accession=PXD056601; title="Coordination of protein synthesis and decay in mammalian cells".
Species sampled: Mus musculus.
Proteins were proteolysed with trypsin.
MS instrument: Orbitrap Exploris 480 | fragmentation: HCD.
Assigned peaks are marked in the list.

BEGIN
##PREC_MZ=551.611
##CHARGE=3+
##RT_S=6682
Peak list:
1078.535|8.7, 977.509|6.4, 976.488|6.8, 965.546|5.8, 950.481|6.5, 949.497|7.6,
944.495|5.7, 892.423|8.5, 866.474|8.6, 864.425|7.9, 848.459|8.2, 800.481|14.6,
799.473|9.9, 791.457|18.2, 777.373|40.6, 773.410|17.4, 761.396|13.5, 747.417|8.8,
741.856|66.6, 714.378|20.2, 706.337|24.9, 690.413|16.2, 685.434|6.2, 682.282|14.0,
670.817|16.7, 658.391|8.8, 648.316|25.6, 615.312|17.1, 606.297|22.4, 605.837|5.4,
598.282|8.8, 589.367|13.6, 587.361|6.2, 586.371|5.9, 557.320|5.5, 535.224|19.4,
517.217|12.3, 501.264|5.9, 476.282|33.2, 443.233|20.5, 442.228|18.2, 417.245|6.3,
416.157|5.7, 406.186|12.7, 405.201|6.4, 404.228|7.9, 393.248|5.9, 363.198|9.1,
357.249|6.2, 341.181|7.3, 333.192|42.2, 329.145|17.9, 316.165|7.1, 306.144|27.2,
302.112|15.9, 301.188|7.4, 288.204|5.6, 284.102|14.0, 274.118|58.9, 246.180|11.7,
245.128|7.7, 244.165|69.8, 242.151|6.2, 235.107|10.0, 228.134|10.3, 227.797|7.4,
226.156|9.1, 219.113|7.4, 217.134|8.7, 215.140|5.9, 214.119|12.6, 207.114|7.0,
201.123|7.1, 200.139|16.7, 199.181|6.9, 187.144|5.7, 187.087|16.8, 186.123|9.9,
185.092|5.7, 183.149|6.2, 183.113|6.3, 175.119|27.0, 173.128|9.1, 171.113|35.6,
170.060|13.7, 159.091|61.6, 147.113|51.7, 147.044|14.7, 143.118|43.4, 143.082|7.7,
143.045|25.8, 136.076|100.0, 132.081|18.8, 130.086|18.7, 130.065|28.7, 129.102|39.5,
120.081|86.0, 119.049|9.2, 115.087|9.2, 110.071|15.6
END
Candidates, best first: none found
Neutral mass: 1651.811 Da